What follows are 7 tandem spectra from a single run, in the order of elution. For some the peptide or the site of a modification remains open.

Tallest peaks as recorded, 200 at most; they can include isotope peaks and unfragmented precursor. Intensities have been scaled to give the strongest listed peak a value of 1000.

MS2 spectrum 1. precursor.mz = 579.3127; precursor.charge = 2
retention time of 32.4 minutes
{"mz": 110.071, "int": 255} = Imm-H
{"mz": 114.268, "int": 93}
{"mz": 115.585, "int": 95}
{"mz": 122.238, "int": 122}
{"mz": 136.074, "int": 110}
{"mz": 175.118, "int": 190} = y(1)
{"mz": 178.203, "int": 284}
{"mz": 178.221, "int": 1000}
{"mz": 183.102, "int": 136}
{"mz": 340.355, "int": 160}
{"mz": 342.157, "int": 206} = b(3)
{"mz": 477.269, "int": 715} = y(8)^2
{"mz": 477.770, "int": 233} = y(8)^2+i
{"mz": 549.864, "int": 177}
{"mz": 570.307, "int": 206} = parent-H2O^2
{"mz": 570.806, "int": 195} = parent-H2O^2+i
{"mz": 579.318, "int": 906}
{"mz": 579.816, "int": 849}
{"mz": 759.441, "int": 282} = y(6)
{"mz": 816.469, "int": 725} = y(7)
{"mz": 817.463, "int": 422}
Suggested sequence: FGHGSAK[GG]LAR (highly likely)

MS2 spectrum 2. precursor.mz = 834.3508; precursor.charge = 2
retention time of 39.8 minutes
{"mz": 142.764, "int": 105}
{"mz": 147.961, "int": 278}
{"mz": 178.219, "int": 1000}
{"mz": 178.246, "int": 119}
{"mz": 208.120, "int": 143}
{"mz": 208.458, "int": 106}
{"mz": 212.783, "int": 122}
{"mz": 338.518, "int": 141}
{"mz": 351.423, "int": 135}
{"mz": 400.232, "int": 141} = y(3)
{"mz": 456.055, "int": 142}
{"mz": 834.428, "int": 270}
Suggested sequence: SC[Carbamidomethyl]C[Carbamidomethyl]K[GG]LEDC[Carbamidomethyl]TPQR (about even)

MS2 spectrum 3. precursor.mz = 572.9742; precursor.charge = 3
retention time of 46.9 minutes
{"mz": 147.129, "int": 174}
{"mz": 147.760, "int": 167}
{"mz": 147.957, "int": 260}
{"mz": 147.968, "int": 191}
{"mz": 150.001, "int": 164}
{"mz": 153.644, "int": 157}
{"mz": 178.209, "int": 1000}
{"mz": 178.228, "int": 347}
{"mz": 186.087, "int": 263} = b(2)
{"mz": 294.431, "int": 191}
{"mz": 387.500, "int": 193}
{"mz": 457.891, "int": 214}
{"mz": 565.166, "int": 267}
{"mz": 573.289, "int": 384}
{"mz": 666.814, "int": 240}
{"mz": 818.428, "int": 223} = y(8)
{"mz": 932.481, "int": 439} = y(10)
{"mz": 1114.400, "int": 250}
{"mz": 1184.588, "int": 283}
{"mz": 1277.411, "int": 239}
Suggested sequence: NAMLIK[GG]GGNANATVTK (about even)

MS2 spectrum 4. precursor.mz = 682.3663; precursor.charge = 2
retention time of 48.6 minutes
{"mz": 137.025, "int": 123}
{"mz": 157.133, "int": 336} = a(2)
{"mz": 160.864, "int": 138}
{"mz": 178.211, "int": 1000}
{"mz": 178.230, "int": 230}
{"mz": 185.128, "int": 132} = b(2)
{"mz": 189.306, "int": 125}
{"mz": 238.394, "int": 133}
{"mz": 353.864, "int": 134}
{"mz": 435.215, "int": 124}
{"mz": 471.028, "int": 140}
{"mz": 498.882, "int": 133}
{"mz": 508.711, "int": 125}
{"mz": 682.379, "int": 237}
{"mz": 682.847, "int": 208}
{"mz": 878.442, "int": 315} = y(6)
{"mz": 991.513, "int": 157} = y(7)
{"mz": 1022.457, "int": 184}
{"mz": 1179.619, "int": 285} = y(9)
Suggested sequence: AISTIC[Carbamidomethyl]SLEK[GG]K (more likely than not) / AISTIC[Carbamidomethyl]SLEKK[GG] (less likely)
The site of the modification is ambiguous.

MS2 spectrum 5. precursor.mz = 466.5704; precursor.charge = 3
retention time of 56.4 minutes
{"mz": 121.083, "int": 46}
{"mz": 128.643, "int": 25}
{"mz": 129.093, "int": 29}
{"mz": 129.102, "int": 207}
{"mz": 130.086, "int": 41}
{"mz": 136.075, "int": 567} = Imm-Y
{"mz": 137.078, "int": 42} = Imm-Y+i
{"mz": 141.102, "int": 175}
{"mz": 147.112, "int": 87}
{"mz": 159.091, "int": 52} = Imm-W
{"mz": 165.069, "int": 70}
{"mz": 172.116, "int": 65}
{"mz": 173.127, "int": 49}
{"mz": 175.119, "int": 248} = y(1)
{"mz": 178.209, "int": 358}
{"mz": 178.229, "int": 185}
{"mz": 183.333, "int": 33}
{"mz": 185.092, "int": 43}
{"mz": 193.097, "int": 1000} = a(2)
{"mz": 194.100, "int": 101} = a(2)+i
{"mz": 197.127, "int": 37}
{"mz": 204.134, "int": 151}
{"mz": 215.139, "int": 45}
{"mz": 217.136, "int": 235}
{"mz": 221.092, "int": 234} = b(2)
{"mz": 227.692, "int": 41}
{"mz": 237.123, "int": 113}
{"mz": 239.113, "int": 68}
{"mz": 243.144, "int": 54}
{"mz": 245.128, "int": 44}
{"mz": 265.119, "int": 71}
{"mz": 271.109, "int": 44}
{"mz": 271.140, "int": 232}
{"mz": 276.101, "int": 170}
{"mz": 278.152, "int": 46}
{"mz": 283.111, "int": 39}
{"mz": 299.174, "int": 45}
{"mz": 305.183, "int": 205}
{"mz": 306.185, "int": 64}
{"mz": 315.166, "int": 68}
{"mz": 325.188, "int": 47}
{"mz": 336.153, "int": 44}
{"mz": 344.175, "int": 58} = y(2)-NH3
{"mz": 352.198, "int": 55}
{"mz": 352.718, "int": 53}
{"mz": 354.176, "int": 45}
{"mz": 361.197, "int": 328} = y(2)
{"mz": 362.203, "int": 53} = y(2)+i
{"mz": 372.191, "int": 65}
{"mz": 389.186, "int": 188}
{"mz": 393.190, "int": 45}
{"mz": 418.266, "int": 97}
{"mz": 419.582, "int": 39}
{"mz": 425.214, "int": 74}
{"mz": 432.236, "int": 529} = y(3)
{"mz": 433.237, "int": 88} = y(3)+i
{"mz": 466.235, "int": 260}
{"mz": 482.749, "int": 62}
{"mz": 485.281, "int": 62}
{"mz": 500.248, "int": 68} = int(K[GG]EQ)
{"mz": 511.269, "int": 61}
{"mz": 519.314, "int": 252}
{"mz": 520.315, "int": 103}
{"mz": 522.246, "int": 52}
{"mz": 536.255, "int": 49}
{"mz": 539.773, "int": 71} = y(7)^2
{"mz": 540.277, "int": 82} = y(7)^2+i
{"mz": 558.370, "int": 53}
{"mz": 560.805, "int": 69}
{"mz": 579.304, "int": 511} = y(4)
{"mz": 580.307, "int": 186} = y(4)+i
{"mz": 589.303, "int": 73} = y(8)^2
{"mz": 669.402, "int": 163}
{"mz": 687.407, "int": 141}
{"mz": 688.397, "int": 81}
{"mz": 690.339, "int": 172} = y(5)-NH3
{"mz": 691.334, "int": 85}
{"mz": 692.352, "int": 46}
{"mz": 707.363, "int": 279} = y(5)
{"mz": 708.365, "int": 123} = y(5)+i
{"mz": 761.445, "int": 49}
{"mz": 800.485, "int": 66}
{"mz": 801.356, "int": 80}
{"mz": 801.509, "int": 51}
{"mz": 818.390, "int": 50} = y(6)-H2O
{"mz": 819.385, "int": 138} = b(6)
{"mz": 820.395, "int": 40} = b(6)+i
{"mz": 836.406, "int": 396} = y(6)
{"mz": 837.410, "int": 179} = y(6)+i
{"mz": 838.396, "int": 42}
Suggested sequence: GYVK[GG]EQFAWR (almost certain)

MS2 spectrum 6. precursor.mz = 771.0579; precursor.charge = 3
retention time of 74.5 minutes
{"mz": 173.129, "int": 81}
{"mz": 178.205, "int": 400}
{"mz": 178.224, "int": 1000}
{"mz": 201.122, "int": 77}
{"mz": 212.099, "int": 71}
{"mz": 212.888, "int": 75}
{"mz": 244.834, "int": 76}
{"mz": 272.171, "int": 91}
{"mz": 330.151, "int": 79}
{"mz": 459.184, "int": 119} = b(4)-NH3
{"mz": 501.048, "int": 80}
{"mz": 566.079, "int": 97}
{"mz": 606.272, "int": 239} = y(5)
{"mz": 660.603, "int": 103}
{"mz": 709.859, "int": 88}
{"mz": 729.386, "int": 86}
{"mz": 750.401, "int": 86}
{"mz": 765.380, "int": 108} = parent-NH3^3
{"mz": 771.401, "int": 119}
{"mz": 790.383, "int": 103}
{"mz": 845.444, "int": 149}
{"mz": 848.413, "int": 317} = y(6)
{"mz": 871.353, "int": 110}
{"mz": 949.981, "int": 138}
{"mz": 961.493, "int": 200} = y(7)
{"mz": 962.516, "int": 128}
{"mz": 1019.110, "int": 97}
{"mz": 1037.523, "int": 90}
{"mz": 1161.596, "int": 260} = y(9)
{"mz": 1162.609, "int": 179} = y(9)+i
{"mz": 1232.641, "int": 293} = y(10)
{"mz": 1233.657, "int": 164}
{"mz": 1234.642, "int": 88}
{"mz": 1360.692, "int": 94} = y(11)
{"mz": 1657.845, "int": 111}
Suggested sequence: QAEFFLSQQASLLK[GG]NDETK (highly likely)

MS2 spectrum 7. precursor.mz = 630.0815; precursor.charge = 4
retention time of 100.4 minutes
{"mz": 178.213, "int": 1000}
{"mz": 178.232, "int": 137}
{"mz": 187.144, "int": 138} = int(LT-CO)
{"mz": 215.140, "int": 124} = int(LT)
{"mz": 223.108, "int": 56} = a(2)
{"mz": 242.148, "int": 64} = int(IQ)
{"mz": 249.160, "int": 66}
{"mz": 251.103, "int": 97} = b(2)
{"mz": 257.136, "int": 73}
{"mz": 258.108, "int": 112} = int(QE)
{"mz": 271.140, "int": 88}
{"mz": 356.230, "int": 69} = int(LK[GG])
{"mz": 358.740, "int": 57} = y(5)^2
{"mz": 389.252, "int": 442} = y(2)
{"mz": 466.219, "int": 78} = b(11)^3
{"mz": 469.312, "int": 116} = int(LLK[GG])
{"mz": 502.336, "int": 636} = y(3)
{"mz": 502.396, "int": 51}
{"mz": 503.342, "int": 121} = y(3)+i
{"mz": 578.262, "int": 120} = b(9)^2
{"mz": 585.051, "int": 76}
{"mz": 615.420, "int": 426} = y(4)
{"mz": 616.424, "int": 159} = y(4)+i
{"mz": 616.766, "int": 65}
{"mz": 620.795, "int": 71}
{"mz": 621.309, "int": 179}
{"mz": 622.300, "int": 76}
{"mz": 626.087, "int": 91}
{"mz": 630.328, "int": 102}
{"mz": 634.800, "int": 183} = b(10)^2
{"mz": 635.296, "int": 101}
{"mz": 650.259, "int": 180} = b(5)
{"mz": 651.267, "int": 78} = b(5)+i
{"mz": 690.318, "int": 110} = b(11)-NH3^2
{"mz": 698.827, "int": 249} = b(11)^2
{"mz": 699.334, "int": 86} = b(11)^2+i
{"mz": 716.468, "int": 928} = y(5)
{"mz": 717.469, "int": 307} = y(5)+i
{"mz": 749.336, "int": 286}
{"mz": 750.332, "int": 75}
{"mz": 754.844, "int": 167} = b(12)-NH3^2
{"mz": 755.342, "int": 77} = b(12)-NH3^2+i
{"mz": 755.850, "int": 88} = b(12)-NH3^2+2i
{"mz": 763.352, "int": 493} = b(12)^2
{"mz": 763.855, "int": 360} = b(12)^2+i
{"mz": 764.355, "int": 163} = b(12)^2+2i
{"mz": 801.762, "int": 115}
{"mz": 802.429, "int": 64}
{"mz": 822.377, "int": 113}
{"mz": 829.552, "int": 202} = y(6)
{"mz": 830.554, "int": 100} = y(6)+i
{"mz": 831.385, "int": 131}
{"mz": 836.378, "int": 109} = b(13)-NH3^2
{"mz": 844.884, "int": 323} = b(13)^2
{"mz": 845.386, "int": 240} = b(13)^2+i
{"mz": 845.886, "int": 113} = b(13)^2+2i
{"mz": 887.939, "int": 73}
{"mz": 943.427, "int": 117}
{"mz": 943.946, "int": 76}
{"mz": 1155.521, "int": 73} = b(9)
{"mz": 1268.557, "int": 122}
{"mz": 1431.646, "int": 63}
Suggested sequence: YSFHDVKDYIQEYLTLLK[GG]K (highly likely)

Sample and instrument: The biological material was derived from Homo sapiens. The sample: strain: HEK293T; material: cells; genotype: mysterin RZ finger mutant (H4509A) overexpression; extract: K-ε-GG ubiquitin remnant peptide enrichment. The proteins underwent trypsin digestion. Spectra from Orbitrap Fusion Lumos, fragmentation method HCD.